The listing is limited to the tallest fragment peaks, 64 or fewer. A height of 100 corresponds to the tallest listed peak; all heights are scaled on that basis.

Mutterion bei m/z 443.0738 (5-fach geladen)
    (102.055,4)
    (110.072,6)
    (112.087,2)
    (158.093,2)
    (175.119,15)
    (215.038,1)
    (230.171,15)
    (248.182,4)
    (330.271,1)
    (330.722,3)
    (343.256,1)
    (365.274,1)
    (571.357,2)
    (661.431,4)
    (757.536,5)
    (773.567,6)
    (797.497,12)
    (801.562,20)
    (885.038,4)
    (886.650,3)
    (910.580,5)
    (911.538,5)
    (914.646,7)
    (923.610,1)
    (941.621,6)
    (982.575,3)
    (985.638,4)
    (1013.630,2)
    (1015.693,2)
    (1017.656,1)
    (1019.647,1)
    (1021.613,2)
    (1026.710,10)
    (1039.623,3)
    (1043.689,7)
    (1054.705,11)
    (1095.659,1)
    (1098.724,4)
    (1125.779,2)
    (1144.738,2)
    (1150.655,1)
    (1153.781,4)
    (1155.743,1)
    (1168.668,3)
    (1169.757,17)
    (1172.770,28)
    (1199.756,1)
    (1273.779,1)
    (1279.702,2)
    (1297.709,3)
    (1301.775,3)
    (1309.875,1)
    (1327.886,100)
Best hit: [TMT6plex]-TLK[TMT6plex]LEEELHK[TMT6plex]QR
Estimated probability: 0.99
Elemental formula: C90[13C]12H174N23[15N]3O27 | Theoretical neutral mass: 2210.3355 Da | Mass error: -1.3 ppm | Bond coverage: 8 of 11 | Source protein: GRIP and coiled-coil domain-containing protein 1 (GCC1, Q96CN9) | Measured neutral mass: 2210.333 Da | Residues whose order the peaks leave open: T1-K3, K10-Q11
Identified fragments: {"y1": 175.119, "y3^2+": 330.722, "y4": 797.497, "y5": 910.580, "y6": 1039.623, "y7": 1168.668, "y8": 1297.709, "b3": 801.562, "b4": 914.646, "b5": 1043.689, "b7": 1301.775, "y1-NH3": 158.093, "y6-H2O": 1021.613, "y7-H2O": 1150.655, "y8-H2O": 1279.702, "a3": 773.567, "a4": 886.650, "a5": 1015.693, "a7": 1273.779, "immonium E": 102.055, "immonium H": 110.072, "immonium R-NH3": 112.087, "cleaved tag": 230.171}

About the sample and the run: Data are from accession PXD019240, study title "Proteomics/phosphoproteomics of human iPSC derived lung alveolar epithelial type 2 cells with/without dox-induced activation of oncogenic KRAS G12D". The sample comes from Homo sapiens. The sample: strain: iPSC line with NKX2-1 GFP and SFTPC tdTomato reporters; material: iPSC-derived alveolar epithelial type 2 cells; genotype: doxycycline-inducible KRAS G12D in AAVS1; extract: whole proteome; tmt mix: doxycycline vs vehicle. Proteolysis was carried out with trypsin. The data come from Q Exactive HF-X. Note that fragments of known charge are reported as if singly charged.